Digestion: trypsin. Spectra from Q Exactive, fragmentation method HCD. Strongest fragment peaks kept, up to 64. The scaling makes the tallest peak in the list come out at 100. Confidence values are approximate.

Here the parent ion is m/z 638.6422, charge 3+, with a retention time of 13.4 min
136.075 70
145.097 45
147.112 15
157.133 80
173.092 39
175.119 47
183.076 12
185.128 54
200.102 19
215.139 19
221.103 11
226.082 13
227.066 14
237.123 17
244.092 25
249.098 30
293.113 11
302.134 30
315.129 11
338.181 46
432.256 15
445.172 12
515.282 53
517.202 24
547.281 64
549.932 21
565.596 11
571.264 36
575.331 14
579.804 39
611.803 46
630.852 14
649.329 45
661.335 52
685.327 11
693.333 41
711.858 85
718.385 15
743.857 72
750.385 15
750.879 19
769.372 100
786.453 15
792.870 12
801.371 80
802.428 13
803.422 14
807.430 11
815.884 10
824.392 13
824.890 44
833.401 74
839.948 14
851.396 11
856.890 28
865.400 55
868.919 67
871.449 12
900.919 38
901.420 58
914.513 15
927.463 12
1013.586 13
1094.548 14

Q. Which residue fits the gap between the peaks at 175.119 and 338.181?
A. The two peaks differ by 163.062; this matches tyrosine (Y), residue mass 163.063.

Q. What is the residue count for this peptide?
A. The peptide is 16 residues long.

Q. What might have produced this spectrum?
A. LAQDTYEARPNIM[Oxidation]GYR [very high]

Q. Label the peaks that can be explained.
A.
- 175.119: y1
- 338.181: y2
- 769.372: y6
- 547.281: y9++
- 611.803: y10++
- 693.333: y11++
- 743.857: y12++
- 801.371: y13++
- 865.400: y14++
- 900.919: y15++
- 185.128: b2
- 515.282: y9-CH4SO++
- 579.804: y10-CH4SO++
- 661.335: y11-CH4SO++
- 711.858: y12-CH4SO++
- 833.401: y14-CH4SO++
- 856.890: y14-NH3++
- 868.919: y15-CH4SO++
- 157.133: a2
- 200.102: internal AQ
- 244.092: internal QD
- 293.113: internal YE
- 315.129: internal AQD
- 136.075: immonium Y
- 901.420: y15++ isotope